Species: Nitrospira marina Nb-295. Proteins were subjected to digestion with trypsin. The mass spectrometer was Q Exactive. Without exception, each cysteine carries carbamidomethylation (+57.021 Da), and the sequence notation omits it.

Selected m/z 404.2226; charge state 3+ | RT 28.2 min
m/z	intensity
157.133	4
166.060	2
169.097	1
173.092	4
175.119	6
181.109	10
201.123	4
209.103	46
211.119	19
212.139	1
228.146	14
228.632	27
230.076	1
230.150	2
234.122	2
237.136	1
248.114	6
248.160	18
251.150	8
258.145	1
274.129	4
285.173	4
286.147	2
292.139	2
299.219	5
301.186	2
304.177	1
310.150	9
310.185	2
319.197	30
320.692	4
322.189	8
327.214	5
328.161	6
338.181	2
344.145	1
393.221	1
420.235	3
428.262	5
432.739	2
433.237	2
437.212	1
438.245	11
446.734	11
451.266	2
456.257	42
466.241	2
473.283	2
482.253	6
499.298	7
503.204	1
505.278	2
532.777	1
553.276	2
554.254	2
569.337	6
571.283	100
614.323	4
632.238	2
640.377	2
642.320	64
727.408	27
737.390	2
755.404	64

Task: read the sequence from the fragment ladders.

From precursor m/z 404.2226 and charge 3+, the neutral mass comes to 1209.646 Da.

y series read C-terminus first; origin at water plus a proton (19.018):
y2 248.160: +229.142 = a gap that could be K + T
y3 319.197: +71.037 = A
y5 569.337: +250.140 = a gap that could be H + L/I
y6 640.377: +71.040 = A
Delta (MH+ - last y): 570.28 = an unresolved gap

The b ladder begins at 1.007 (a proton) and is read from the N-terminus:
b2 228.146: +227.139 = a gap that could be A + R, or L/I + N, or Q + V
b3 327.214: +99.068 = V
b4 456.257: +129.043 = E
b5 571.283: +115.026 = D
b6 642.320: +71.037 = A
b7 755.404: +113.084 = L/I

Given the precursor mass, the b ion at 755.404 and the y ion at 319.197 break bonds that are 137.06 apart: H

Together the steps give <227.139>VEDALHA<229.142>, with each open stretch written as its mass. Leu and Ile weigh the same, so both are written L.

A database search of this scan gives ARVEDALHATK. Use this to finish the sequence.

227.139 Da is AR, whose residues add up to 227.138.
229.142 Da is TK, whose residues add up to 229.143.
Its calculated mass is 1209.647 Da, and the precursor gives 1209.646.

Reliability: high, 99%
Explained peaks: y2 248.160 | y3 319.197 | y5 569.337 | y5^2 285.173 | y6 640.377 | y6^2 320.692 | b2 228.146 | b3 327.214 | b4 456.257 | b4^2 228.632 | b5 571.283 | b5^2 286.147 | b6 642.320 | b7 755.404 | b8^2 446.734 | b9^2 482.253 | b10^2 532.777 | y2-H2O 230.150 | y3-H2O 301.186 | b2-NH3 211.119 | b3-NH3 310.185 | b4-H2O 438.245 | b5-H2O 553.276 | b5-NH3 554.254 | b7-H2O 737.390 | a3 299.219 | a4 428.262 | a6 614.323 | a7 727.408 | int(AT) 173.092 | int(HA-CO) 181.109 | int(HA) 209.103 | int(LH) 251.150 | int(HAT-H2O) 292.139 | int(HAT) 310.150 | int(ALH) 322.189 | int(VED) 344.145 | int(ALHA) 393.221 | int(DALH) 437.212